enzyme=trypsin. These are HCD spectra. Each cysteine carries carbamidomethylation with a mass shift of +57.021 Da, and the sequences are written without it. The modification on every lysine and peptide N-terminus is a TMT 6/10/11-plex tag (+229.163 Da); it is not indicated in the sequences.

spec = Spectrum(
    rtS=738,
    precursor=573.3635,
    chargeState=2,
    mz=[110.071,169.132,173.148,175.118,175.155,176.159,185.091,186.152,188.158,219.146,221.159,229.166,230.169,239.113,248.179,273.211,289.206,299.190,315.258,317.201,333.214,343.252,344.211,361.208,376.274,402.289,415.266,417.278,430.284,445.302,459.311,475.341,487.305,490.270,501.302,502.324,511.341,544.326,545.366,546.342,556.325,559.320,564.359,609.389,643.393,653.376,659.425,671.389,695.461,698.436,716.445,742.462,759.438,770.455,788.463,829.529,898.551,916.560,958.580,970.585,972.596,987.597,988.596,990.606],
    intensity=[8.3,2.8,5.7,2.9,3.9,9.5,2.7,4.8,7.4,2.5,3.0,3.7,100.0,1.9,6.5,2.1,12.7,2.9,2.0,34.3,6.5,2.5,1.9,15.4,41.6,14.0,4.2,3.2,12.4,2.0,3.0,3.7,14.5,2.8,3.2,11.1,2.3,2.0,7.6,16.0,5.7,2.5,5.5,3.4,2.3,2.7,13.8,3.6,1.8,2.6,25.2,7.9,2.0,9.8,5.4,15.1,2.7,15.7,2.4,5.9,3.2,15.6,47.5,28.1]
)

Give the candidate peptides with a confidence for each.
SIGSPVK
Posterior probability: 0.95

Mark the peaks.
230.169,intact tag
376.274,y(1)
317.201,b(1)
716.445,y(5)
829.529,y(6)
487.305,b(3)
402.289,a(2)
659.425,y(4)
289.206,a(1)
430.284,b(2)
770.455,b(6)
742.462,a(6)
556.325,b(4)-H2O
564.359,precursor-H2O²⁺
415.266,y(6)²⁺
475.341,y(2)
671.389,b(5)
459.311,a(3)
653.376,b(5)-H2O
698.436,y(5)-H2O
643.393,a(5)

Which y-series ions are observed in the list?
y1, y2, y4, y5 and y6.

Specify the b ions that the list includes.
b1, b2, b3, b5 and b6.